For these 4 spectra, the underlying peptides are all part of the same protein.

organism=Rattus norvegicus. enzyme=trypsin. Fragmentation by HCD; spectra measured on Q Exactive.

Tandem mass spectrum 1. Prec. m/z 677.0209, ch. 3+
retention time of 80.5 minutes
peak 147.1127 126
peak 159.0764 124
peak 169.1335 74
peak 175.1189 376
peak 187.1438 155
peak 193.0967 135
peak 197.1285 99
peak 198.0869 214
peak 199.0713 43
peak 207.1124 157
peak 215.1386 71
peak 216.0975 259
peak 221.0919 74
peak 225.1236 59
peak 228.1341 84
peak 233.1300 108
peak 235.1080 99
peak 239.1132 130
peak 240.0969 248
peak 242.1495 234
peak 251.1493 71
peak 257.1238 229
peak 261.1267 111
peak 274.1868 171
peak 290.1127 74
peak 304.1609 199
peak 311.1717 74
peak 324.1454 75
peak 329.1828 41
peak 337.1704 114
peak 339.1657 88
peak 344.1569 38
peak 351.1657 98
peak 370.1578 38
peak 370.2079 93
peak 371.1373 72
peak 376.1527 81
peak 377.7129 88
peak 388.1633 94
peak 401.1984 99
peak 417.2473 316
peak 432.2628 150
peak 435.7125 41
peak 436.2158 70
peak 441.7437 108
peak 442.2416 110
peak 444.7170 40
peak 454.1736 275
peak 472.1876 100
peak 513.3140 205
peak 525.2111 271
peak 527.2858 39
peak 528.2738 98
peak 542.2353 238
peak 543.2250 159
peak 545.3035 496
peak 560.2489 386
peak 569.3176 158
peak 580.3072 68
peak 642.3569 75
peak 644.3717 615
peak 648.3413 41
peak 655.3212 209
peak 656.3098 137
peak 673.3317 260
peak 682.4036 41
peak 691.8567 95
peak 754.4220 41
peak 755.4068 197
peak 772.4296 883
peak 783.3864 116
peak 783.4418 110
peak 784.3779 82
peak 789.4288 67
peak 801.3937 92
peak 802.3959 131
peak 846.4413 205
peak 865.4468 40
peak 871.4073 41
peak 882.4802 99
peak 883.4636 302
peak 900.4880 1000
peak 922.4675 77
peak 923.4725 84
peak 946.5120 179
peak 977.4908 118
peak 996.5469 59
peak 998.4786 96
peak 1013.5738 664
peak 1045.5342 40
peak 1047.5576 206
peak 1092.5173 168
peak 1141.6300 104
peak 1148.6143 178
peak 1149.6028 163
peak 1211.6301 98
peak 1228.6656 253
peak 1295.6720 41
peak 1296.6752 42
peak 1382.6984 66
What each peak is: y1 = 175.1189, int(QS-H2O) = 198.0869, int(QS) = 216.0975, int(QV) = 228.1341, b2-H2O = 239.1132, b2-NH3 = 240.0969, int(LQ) = 242.1495, b2 = 257.1238, y2 = 304.1609, int(LQS-H2O) = 311.1717, int(LQS) = 329.1828, int(QSQ) = 344.1569, b3-H2O = 370.1578, int(QLQ) = 370.2079, b3-NH3 = 371.1373, y6-H2O²⁺ = 377.7129, b3 = 388.1633, y3 = 417.2473, y7-H2O²⁺ = 441.7437, y7-H2O²⁺ isotope = 442.2416, b4-NH3 = 472.1876, y4-NH3 = 528.2738, b5-H2O = 542.2353, b5-NH3 = 543.2250, y4 = 545.3035, b5 = 560.2489, y5 = 644.3717, b6-H2O = 655.3212, b6-NH3 = 656.3098, b6 = 673.3317, y6-H2O = 754.4220, y6-NH3 = 755.4068, y6 = 772.4296, b7-H2O = 783.3864, b7 = 801.3937, y7-H2O = 882.4802, y7-NH3 = 883.4636, y7 = 900.4880, y8-NH3 = 996.5469, b9-H2O = 998.4786, y8 = 1013.5738, y9 = 1141.6300, y10-NH3 = 1211.6301, y10 = 1228.6656
Proposed peptides:
1. QQMTALQSQLQQVQLER - 99%

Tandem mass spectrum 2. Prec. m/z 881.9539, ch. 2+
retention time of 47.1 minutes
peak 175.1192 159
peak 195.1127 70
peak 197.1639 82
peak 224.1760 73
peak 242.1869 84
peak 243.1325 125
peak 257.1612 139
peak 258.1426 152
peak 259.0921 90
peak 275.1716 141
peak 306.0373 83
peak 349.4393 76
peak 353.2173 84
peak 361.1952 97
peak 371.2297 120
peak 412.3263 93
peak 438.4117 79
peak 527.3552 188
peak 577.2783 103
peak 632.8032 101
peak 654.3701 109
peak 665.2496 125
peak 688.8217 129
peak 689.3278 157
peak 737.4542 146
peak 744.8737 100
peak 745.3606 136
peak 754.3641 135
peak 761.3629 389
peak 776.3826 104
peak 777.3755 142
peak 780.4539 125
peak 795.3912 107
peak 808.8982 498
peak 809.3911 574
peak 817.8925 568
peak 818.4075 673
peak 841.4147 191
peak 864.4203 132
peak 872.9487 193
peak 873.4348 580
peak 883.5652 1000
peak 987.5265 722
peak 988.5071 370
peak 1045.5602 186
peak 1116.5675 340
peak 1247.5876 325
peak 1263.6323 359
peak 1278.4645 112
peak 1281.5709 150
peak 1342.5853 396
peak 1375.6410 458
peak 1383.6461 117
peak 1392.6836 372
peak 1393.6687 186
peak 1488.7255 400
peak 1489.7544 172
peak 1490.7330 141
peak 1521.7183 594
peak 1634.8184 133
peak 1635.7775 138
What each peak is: b2-H2O = 224.1760, b2 = 242.1869, int(LE) = 243.1325, y2-H2O = 257.1612, y2-NH3 = 258.1426, int(EE) = 259.0921, y2 = 275.1716, b3-H2O = 353.2173, b3 = 371.2297, b12²⁺ = 744.8737, y12²⁺ = 761.3629, b6 = 776.3826, b13²⁺ = 808.8982, y13-NH3²⁺ = 809.3911, y13²⁺ = 817.8925, parent-H2O²⁺ = 872.9487, parent-NH3²⁺ = 873.4348, y8 = 987.5265, y9 = 1116.5675, b10 = 1247.5876, y10 = 1263.6323, b11 = 1375.6410, y11 = 1392.6836, b12 = 1488.7255, y12 = 1521.7183, y13 = 1634.8184
Proposed peptides:
1. KLEEFEGEREQLQK - 99%

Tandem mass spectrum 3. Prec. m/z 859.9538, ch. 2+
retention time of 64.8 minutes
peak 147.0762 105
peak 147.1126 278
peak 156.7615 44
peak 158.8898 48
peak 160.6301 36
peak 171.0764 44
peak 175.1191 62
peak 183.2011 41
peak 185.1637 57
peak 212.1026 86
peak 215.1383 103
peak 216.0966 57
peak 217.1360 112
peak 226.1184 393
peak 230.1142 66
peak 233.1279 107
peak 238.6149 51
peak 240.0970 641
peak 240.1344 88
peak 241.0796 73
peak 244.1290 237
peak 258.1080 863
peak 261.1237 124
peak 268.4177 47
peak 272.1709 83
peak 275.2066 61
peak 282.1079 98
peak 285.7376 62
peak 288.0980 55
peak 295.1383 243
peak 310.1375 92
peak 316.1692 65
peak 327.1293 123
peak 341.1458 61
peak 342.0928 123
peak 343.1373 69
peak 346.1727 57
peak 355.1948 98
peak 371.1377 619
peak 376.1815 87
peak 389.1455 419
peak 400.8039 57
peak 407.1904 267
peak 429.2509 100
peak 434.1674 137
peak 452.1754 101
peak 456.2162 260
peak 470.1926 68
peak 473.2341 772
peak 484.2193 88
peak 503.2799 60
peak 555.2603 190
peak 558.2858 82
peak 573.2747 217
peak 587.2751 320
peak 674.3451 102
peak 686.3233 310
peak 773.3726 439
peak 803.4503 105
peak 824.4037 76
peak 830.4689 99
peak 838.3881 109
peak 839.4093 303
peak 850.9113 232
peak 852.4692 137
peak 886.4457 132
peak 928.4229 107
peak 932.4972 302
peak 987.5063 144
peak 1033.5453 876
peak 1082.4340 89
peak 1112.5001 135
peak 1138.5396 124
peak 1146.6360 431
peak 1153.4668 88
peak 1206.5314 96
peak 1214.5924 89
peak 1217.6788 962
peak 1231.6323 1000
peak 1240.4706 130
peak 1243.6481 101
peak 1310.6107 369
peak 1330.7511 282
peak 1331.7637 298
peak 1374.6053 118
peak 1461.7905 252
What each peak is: y1 = 147.1126, a2 = 230.1142, b2-H2O = 240.0970, b2-NH3 = 241.0796, b2 = 258.1080, y2 = 275.2066, int(MIA) = 316.1692, b3-H2O = 371.1377, b3 = 389.1455, int(MIAL) = 429.2509, b4-H2O = 484.2193, b5-H2O = 555.2603, b5 = 573.2747, y7 = 803.4503, y8 = 932.4972, y9 = 1033.5453, y10 = 1146.6360, y11 = 1217.6788, y12 = 1330.7511, y12 isotope = 1331.7637, y13 = 1461.7905
Proposed peptides:
1. EQMIALTEANETLKK - 99%

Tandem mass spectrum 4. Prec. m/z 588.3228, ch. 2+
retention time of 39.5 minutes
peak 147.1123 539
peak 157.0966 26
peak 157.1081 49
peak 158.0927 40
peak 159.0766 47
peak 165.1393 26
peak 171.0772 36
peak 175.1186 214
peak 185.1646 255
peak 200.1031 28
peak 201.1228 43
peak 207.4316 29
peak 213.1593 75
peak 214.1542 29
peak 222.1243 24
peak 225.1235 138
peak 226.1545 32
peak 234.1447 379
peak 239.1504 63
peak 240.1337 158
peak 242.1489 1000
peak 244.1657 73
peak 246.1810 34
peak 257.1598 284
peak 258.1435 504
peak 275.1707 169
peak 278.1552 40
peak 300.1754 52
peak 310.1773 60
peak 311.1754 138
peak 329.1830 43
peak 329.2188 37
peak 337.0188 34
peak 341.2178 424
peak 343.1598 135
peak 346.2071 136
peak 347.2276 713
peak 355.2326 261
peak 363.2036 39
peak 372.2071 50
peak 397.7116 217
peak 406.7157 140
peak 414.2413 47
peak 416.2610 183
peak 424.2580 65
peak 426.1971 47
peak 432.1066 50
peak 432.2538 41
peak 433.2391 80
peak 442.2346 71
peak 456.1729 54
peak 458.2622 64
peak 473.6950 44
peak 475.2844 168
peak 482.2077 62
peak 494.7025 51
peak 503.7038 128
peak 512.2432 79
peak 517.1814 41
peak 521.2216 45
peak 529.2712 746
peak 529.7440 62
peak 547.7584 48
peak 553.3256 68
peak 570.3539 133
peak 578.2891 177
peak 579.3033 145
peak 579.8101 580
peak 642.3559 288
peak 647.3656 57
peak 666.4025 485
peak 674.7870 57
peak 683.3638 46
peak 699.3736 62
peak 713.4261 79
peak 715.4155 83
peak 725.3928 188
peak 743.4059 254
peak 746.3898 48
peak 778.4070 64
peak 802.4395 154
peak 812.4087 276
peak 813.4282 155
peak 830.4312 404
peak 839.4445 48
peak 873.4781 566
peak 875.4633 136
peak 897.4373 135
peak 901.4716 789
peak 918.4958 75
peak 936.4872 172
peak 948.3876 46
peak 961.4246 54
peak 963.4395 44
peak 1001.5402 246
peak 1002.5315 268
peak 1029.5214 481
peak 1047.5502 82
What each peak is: y1 = 147.1123, y2-H2O = 257.1598, y2-NH3 = 258.1435, y2 = 275.1707, y3-NH3 = 329.1830, y3 = 346.2071, b7-H2O²⁺ = 363.2036, b7²⁺ = 372.2071, b8-H2O²⁺ = 406.7157, b4 = 414.2413, y4 = 433.2391, b9-H2O²⁺ = 442.2346, b5-NH3 = 512.2432, b5 = 529.2712, parent-NH3²⁺ = 579.8101, b6 = 642.3559, y6 = 647.3656, b7-H2O = 725.3928, b7 = 743.4059, a8 = 802.4395, b8 = 830.4312, a9 = 873.4781, b9 = 901.4716, a10 = 1001.5402, b10 = 1029.5214
Proposed peptides:
1. RLGSDLTSAQK - 99%

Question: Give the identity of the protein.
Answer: Golgin A3 (Golga3, D3ZLD5).

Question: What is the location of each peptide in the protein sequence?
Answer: QQMTALQSQLQQVQLER (534-550), KLEEFEGEREQLQK (669-682), EQMIALTEANETLKK (940-954), RLGSDLTSAQK (976-986).

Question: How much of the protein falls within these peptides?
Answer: 57/1487 residues (4%).